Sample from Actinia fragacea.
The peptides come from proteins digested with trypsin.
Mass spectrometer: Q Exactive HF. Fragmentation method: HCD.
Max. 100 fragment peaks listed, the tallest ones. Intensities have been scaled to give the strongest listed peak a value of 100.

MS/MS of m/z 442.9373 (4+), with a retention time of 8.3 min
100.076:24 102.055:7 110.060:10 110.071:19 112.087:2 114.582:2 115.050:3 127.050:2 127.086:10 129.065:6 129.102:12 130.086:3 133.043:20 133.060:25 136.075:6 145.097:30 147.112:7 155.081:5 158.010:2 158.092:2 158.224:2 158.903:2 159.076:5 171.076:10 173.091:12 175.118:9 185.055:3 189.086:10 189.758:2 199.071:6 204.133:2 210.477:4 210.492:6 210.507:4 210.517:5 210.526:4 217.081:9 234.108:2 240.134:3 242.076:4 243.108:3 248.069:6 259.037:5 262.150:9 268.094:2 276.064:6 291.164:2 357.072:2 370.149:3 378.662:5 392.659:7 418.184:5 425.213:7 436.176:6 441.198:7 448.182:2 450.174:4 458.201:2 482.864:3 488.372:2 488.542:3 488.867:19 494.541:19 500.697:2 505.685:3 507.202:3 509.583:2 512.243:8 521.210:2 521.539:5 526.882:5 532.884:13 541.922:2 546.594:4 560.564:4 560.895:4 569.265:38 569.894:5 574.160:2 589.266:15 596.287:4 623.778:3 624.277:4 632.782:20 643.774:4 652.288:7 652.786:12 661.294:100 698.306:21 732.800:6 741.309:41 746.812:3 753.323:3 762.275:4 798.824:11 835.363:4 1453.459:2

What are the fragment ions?
y12(2+) = 661.294, y13(2+) = 741.309, y5 = 569.265, a2 = 145.097, y6 = 698.306, imm. C(cam) = 133.043, y11(2+) = 632.782, y13(3+) = 494.541, imm. H = 110.071, y10(2+) = 589.266, y14(3+) = 532.884, b2 = 173.091, y12-NH3(2+) = 652.786, y14(2+) = 798.824, internal TD-CO = 189.086, internal TD = 217.081, y2 = 262.150, y1 = 175.118, y4 = 512.243, y12-H2O(2+) = 652.288, y12(3+) = 441.198, imm. E = 102.055, y3 = 425.213, internal DC(cam) = 276.064, internal DC(cam)-CO = 248.069, y13-NH3(2+) = 732.800, imm. Y = 136.075, internal TD-H2O = 199.071, y7(2+) = 418.184, b2-H2O = 155.081, y7 = 835.363, y11-H2O(2+) = 623.778, y1-NH3 = 158.092, imm. R-NH3 = 112.087

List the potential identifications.
ATDC(cam)GSGREHEGSYSR (prob. 0.99)

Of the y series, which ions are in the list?
y1, y2, y3, y4, y5, y6, y7, y10, y11, y12, y13 and y14.